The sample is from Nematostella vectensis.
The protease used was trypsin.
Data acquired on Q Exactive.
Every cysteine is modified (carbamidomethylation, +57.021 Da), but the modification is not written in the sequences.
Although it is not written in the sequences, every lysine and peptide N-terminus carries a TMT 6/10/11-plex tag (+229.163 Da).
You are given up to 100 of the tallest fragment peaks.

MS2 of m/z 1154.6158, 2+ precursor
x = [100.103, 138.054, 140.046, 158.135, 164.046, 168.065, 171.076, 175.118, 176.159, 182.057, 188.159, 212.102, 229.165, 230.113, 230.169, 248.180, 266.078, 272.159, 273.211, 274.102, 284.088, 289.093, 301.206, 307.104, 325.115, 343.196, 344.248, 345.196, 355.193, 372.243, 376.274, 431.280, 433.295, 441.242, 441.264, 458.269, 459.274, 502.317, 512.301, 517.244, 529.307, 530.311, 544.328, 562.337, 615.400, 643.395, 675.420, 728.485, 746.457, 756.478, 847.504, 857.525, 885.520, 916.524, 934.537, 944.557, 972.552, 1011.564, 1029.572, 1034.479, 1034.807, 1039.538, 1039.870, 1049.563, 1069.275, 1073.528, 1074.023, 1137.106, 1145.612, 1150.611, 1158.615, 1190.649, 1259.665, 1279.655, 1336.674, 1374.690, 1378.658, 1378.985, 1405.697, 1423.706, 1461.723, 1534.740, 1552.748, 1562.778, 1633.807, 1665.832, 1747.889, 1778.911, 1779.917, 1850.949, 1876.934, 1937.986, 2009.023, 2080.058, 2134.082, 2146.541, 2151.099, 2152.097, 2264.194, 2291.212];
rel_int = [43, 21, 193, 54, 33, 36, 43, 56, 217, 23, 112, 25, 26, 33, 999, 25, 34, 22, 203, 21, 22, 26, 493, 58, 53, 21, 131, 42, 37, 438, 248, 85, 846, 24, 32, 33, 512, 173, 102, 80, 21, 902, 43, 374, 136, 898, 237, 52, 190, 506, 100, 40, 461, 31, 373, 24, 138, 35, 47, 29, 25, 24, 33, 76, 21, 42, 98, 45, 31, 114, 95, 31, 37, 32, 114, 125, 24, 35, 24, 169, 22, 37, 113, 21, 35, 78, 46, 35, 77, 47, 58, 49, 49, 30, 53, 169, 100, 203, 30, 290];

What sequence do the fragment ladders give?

The uncharged mass of the precursor at m/z 1154.6158 (2+) is 2307.217 Da.

y series, read from the C-terminus, starting from water plus a proton (19.018):
y1 376.274: +357.256 = K(+229.16)
y2 433.295: +57.021 = G
y3 562.337: +129.042 = E
y4 675.420: +113.083 = L/I
y5 746.457: +71.037 = A
y6 847.504: +101.047 = T
y7 934.537: +87.033 = S
y8 1049.563: +115.026 = D
y9 1150.611: +101.048 = T
y10 1279.655: +129.044 = E
y11 1336.674: +57.019 = G
y12 1423.706: +87.032 = S
y13 1552.748: +129.042 = E
y14 1665.832: +113.084 = L/I
y15 1778.911: +113.079 = L/I
Gap from the last y ion to MH+: 529.31 = a gap, left open

Reading the b ions from the N-terminus, with a proton (1.007) as the start:
b1 301.206: +300.199 = A with the terminal +229.16
b2 372.243: +71.037 = A
b3 459.274: +87.031 = S
b4 530.311: +71.037 = A
b5 643.395: +113.084 = L/I
b6 756.478: +113.083 = L/I
b7 885.520: +129.042 = E
b8 972.552: +87.032 = S
b9 1029.572: +57.020 = G
b10 1158.615: +129.043 = E
b11 1259.665: +101.050 = T
b12 1374.690: +115.025 = D
b13 1461.723: +87.033 = S
b14 1562.778: +101.055 = T
b15 1633.807: +71.029 = A

The peptide AASALLESGETDSTALEGK is the match, with a theoretical mass of 2307.221 Da. Telling L from I takes more than these masses.

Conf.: confident, 99%
Assignments: 376.274 -> y1 +K | 433.295 -> y2 +G | 562.337 -> y3 +E | 675.420 -> y4 +L | 746.457 -> y5 +A | 847.504 -> y6 +T | 934.537 -> y7 +S | 1049.563 -> y8 +D | 1150.611 -> y9 +T | 1279.655 -> y10 +E | 1336.674 -> y11 +G | 1423.706 -> y12 +S | 1552.748 -> y13 +E | 1665.832 -> y14 +L | 1778.911 -> y15 +L | 301.206 -> b1 +A | 372.243 -> b2 +A | 459.274 -> b3 +S | 530.311 -> b4 +A | 643.395 -> b5 +L | 756.478 -> b6 +L | 885.520 -> b7 +E | 972.552 -> b8 +S | 1029.572 -> b9 +G | 1158.615 -> b10 +E | 1259.665 -> b11 +T | 1374.690 -> b12 +D | 1461.723 -> b13 +S | 1562.778 -> b14 +T | 1633.807 -> b15 +A | 544.328 -> y3-H2O | 916.524 -> y7-H2O | 1405.697 -> y12-H2O | 1534.740 -> y13-H2O | 441.264 -> b3-H2O | 512.301 -> b4-H2O | 1011.564 -> b9-H2O | 273.211 -> a1 | 344.248 -> a2 | 431.280 -> a3 | 502.317 -> a4 | 615.400 -> a5 | 728.485 -> a6 | 857.525 -> a7 | 944.557 -> a8 | 1145.612 -> prec-H2O(2+) | 212.102 -> internal ASA-H2O | 230.113 -> internal ASA | 272.159 -> internal SAL | 274.102 -> internal ESG | 343.196 -> internal ASAL | 230.169 -> tag ion